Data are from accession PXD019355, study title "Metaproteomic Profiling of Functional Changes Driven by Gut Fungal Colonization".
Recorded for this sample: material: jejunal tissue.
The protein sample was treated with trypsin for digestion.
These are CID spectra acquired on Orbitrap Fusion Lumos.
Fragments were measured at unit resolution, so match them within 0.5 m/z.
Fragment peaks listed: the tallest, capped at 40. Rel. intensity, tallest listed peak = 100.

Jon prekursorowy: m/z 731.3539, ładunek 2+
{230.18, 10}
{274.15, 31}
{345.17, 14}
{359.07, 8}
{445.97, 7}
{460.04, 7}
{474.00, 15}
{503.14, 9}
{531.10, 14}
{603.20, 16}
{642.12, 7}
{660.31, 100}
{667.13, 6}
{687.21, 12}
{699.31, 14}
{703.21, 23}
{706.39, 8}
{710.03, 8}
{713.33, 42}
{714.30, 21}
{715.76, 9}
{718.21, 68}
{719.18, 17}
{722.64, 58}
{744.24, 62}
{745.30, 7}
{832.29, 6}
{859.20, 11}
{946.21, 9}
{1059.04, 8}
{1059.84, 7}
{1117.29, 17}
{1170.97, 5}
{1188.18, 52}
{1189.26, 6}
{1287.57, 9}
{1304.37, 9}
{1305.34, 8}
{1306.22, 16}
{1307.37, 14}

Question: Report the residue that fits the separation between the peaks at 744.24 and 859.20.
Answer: The gap amounts to 114.96; the matching residue is aspartate (D) at residue mass 115.03.

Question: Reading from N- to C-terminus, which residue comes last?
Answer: Arginine [R].

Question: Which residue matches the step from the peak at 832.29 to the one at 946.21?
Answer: Measured gap 113.92 versus residue mass 114.04: a match to asparagine (N).

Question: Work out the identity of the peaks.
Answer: y_2 +VR at 274.15, y_6 at 744.24, y_7 +D at 859.20, y_9 +EE at 1117.29, b_1 +[TMT6plex]-D at 345.17, b_2 +E at 474.00, b_3 +E at 603.20, b_4 +D at 718.21, b_5 +N at 832.29, b_6 +N at 946.21, b_8 +LE at 1188.18, b_9 +V at 1287.57, a_2 at 445.97, b_4 isotope at 719.18, y_6 isotope at 745.30, b_8 isotope at 1189.26

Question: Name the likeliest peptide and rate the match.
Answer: [TMT6plex]-DEEDNNLEVR
Assignment confidence: 0.99
Other candidates: none

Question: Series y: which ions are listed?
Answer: y2, y6, y7 and y9.

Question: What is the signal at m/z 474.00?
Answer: Ion b_2 is the peak at m/z 474.00: the first 2 residues (DE), charge 1+.